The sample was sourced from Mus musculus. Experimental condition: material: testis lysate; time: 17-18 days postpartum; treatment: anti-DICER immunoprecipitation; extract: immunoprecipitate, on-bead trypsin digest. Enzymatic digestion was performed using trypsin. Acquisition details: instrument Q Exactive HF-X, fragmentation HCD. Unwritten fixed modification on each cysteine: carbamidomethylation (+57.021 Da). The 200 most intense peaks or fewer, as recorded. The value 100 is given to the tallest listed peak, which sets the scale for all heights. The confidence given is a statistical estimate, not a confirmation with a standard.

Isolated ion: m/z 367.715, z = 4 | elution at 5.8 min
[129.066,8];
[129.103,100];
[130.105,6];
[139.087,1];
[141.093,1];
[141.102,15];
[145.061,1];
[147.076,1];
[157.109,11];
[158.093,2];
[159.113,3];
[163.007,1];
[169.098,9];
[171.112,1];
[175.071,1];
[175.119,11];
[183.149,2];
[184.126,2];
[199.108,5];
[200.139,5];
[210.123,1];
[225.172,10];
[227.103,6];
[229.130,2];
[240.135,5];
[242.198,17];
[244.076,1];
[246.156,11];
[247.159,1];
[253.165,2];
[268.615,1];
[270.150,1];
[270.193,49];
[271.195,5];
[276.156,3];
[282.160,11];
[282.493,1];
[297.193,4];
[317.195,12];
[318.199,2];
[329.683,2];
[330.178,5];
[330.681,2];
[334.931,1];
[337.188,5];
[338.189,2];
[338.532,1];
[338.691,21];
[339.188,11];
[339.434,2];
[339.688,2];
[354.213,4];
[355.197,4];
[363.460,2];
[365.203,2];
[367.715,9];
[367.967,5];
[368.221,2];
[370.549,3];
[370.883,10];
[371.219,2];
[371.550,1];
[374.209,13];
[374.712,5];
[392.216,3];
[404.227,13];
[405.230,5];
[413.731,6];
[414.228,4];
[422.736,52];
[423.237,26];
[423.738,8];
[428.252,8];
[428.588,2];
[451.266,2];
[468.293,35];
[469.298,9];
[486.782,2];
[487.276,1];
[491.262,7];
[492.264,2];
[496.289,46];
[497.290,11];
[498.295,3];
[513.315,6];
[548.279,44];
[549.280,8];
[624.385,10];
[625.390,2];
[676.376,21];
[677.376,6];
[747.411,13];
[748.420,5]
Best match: RIPEKPAKGSSAAR - 0.99
Mods: none
Calculated mass: 1466.8318 Da
Explained intensity: 75%
Bonds covered: 12 of 13
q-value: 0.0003
Protein: Little elongation complex subunit 1 (Ice1, E9Q286)
Position in protein: 227-240
Species: Mus musculus
Assignments: y1 = 175.12; y2 = 246.16; y3 = 317.20; y4 = 404.23; y5 = 491.26; y6 = 548.28; y7 = 676.38; y7++ = 338.69; y8 = 747.41; y8++ = 374.21; y9++ = 422.74; y9+++ = 282.16; y10++ = 486.78; y11++++ = 276.16; b2 = 270.19; b3++ = 184.13; b4 = 496.29; b5 = 624.39; y1-H2O = 157.11; y1-NH3 = 158.09; y2-NH3 = 229.13; y7-H2O++ = 329.68; y7-NH3++ = 330.18; y8-H2O++ = 365.20; y9-H2O++ = 413.73; b2-NH3 = 253.17; b4-NH3++ = 240.14; a2 = 242.20; a4 = 468.29; p-NH3++++ = 363.46; p++++ = 367.72; PA-CO internal = 141.10; GS internal = 145.06; SS-CO internal = 147.08; PA internal = 169.10; SS internal = 175.07; PE-CO internal = 199.11; AK internal = 200.14; PE internal = 227.10; KPA internal = 297.19; PEK-H2O internal = 337.19; PAKG internal = 354.21; PEK internal = 355.20; y2 isotope = 247.16; b2 isotope = 271.20; y9+++ isotope = 282.49; y3 isotope = 318.20; y7-NH3++ isotope = 330.68; PEK-H2O internal isotope = 338.19; p++++ isotope = 367.97; p++++ 2nd isotope = 368.22; y8++ isotope = 374.71; y4 isotope = 405.23; y9++ isotope = 423.24; y9++ 2nd isotope = 423.74; a4 isotope = 469.30; y5 isotope = 492.26; b4 isotope = 497.29; b4 2nd isotope = 498.30; y6 isotope = 549.28; b5 isotope = 625.39; y7 isotope = 677.38; y8 isotope = 748.42